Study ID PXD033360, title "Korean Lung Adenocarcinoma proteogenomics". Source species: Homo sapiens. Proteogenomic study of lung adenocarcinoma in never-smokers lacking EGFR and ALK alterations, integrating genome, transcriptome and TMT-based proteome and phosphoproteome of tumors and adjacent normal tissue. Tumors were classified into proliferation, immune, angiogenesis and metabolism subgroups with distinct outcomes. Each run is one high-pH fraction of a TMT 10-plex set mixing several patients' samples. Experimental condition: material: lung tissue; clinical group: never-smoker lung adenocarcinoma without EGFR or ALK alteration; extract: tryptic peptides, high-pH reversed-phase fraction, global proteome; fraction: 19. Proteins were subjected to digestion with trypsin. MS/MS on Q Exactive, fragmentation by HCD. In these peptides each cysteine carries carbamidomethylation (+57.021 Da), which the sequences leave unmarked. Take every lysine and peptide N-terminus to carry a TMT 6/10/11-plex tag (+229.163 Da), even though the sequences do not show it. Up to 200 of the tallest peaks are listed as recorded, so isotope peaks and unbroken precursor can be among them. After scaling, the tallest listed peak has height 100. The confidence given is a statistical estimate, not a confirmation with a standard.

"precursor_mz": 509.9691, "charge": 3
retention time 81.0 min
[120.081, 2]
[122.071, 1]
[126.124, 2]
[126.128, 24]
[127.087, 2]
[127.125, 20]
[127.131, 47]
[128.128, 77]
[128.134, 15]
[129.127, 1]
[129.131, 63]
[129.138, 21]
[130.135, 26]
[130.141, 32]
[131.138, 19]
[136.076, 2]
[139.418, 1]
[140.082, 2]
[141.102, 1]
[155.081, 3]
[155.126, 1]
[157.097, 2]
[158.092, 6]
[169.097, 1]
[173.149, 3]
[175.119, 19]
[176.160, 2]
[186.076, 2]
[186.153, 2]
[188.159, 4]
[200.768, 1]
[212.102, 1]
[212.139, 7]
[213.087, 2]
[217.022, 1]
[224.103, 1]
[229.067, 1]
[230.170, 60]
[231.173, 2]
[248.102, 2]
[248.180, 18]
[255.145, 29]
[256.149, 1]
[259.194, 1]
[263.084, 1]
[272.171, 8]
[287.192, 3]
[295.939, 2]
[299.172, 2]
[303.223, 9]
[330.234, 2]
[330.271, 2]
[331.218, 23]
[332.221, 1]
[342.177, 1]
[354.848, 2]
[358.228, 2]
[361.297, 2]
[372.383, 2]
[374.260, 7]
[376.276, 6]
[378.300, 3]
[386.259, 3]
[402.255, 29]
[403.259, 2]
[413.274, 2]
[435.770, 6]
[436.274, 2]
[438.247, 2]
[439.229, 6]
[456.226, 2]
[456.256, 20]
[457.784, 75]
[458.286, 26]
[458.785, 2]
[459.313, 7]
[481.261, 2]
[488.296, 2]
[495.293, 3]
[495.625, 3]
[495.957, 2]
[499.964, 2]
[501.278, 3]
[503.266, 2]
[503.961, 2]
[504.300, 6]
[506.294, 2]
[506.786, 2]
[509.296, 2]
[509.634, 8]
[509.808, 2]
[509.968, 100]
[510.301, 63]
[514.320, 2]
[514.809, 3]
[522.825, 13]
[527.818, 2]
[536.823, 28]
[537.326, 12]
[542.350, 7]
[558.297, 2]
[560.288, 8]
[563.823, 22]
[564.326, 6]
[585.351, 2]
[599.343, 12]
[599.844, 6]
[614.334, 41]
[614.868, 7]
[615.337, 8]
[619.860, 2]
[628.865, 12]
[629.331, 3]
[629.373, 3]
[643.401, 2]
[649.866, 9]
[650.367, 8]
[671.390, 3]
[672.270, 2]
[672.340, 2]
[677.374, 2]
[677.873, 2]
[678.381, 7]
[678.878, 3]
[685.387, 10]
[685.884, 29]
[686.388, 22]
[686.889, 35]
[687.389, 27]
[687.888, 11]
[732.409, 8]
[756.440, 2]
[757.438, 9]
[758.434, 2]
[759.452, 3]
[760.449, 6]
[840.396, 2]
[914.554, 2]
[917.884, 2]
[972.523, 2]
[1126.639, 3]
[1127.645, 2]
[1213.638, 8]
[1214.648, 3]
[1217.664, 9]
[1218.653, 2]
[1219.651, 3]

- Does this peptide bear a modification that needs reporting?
  No, nothing to report.

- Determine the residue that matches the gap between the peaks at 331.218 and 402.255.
  The distance between the peaks is 71.037, which fits the residue mass of alanine (A), 71.037.

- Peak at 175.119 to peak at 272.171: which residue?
  The distance between the peaks is 97.052, which fits the residue mass of proline (P), 97.053.

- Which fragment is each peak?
  509.97: precursor 3+
128.13: reporter
457.78: y6 2+
129.13: reporter
510.30: precursor 3+ isotope
230.17: tag ion
127.13: reporter
614.33: b4
130.14: reporter
255.15: y2-NH3
402.26: b2
536.82: b6 2+
130.14: reporter
458.29: y6 2+ isotope
126.13: reporter
331.22: b1
563.82: y8 2+
129.14: reporter
127.13: reporter
456.26: y4
175.12: y1
131.14: reporter
128.13: reporter
628.87: b8 2+
537.33: b6 2+ isotope
599.34: y9 2+
303.22: a1
272.17: y2
615.34: b4 isotope
374.26: a2
459.31: internal-TK
542.35: internal-KPS
599.84: y9 2+ isotope
158.09: y1-NH3
564.33: y8 2+ isotope
439.23: y4-NH3
1126.64: y8
671.39: internal-PDTK
231.17: tag ion isotope
503.96: precursor-H2O 3+
619.86: b8-H2O 2+
403.26: b2 isotope
643.40: internal-TKPS
458.79: y6 2+ 2nd isotope
1127.65: y8 isotope
527.82: b6-H2O 2+
914.55: y6
585.35: b7 2+
506.29: y7-H2O 2+
438.25: y4-H2O
213.09: internal-PD
506.79: y7-NH3 2+
126.12: reporter
169.10: internal-AP
342.18: y3-NH3
256.15: y2-NH3 isotope
129.13: reporter
332.22: b1 isotope
141.10: internal-AP-CO

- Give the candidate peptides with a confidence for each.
  #1 TAPDTKPSPR	firm

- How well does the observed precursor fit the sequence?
  Calc. m/z 509.9680, error +2.1 ppm.

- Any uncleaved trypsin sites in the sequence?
  No, none.

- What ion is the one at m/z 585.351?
  The annotation at m/z 585.351 is b7 2+, which stands for the first 7 residues (TAPDTKP), charge 2+.